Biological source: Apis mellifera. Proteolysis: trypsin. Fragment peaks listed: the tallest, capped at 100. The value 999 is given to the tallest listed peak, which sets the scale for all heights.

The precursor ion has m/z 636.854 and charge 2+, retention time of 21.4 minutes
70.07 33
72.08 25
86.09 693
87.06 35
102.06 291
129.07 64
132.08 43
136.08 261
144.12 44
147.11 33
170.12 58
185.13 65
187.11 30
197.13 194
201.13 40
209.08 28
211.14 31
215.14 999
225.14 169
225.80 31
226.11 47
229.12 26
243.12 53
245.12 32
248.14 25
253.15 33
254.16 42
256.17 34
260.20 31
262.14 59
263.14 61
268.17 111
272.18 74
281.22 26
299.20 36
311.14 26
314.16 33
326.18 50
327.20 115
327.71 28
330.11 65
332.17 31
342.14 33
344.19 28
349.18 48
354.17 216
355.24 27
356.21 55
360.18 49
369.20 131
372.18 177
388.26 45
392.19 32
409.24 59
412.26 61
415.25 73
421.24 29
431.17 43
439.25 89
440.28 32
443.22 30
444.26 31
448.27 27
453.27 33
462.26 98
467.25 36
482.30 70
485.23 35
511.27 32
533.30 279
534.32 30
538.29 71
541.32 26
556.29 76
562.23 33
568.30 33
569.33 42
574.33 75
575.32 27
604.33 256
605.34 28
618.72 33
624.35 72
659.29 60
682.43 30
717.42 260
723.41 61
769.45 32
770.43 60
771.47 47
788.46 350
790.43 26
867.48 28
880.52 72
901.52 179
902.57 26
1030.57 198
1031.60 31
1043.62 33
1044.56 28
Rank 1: EIEIALAALSDK [0.99]
Formula: C56H97N13O20
Explained intensity: 48%
Backbone bonds with an ion: 10 of 11
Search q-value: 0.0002
Protein match: Dihydrolipoyllysine-residue succinyltransferase component of 2-oxoglutarate dehydrogenase complex, mitochondrial (LOC409155, A0A7M7R3D9)
Specificity: one end was not made by the enzyme
Peak labels: 147.11 (y1), 262.14 (y2), 349.18 (y3), 462.26 (y4), 533.30 (y5), 604.33 (y6), 717.42 (y7), 788.46 (y8), 901.52 (y9), 1030.57 (y10), 372.18 (b3), 556.29 (b5), 245.12 (y2-17), 444.26 (y4-18), 770.43 (y8-18), 354.17 (b3-18), 467.25 (b4-18), 538.29 (b5-18), 102.06 (a1), 215.14 (a2), 344.19 (a3), 185.13 (IA internal), 256.17 (ALA internal), 327.20 (ALAA internal), 356.21 (IEI internal), 534.32 (y5 M+1)